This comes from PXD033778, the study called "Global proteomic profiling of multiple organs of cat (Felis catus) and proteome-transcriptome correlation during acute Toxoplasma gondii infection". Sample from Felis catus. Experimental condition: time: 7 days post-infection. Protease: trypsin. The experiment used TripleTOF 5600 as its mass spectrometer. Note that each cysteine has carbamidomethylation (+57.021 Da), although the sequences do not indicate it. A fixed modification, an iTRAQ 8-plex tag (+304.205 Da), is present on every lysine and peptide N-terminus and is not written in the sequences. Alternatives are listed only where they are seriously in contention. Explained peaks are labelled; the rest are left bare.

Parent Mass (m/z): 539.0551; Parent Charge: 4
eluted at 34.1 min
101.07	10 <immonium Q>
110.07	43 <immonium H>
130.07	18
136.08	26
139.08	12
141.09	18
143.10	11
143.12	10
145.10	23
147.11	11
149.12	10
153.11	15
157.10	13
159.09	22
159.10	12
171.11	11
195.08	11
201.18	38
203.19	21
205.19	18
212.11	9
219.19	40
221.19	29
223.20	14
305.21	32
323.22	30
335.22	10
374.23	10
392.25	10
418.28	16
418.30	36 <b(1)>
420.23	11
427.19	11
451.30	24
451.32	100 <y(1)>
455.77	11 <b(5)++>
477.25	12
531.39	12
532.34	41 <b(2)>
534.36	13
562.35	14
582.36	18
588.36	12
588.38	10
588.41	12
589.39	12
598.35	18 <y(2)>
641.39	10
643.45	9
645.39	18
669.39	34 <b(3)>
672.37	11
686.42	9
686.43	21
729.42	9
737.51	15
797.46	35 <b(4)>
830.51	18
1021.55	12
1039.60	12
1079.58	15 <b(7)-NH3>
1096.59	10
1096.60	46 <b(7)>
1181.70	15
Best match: LNHQLEGLAFQM[Oxidation]K
Confidence: 99%
Other contenders: none in contention
Chemical formula: C82[13C]14H157N25[15N]2O26S
Calculated mass: 2152.1924 Da
Precursor error: -0.5 ppm
Share of listed intensity explained: 32%
Backbone bonds with an ion: 8 of 12
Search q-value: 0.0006
Taxon: Felis catus
Order not shown by the fragments: E6-G7, L8-Q11